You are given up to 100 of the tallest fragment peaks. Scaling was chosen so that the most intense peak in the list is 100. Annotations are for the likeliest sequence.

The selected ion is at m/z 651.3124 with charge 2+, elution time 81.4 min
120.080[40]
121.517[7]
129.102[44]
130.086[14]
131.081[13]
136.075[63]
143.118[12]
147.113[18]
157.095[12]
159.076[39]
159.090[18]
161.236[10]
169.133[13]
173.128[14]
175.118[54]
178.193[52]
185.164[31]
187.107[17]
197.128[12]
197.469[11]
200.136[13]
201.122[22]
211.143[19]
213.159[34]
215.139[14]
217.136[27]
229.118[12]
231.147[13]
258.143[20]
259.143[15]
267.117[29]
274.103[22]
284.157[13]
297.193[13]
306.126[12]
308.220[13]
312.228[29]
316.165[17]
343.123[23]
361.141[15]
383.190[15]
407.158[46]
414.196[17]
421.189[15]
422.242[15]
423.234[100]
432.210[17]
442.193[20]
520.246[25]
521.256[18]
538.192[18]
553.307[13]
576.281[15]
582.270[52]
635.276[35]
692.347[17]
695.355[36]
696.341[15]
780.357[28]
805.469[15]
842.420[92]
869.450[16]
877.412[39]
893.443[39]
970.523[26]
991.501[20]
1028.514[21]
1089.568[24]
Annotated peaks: 120.080 is imm(F), 129.102 is y1-H2O, 130.086 is y1-NH3, 131.081 is a2, 147.113 is y1, 159.076 is b2, 258.143 is y2-NH3, 274.103 is b3, 343.123 is b4-H2O, 361.141 is b4, 421.189 is int. FLC(+57.02), 422.242 is y3, 442.193 is b5-H2O, 582.270 is y4, 695.355 is y5, 842.420 is y6, 1028.514 is y8
Putative IDs:
1. TGDSVFLC(+57.02)FQK (confidence 99%)
Mods: carbamidomethylation on C8 | Chemical formula: C58H88N14O18S | Share of listed intensity explained: 30% | Backbone bonds with an ion: 8 of 10 | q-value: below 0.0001 | Observed mass: 1300.610 Da | Stretches of unproven order: T1-G2, F9-Q10

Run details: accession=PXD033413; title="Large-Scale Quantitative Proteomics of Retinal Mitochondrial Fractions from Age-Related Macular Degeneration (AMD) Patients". Taxon: Homo sapiens. Label-free quantitative proteomics of organelle (mitochondria)-enriched fractions of retinal pigment epithelium from human donor eyes, comparing donors without AMD (Minnesota Grading System stage 1) with donors with early AMD (stage 2). The aim is to find dysregulation of the RPE mitochondrial proteome during the transition from healthy aging to early AMD. Digestion enzyme: trypsin. Analysis was carried out on Orbitrap Fusion Lumos.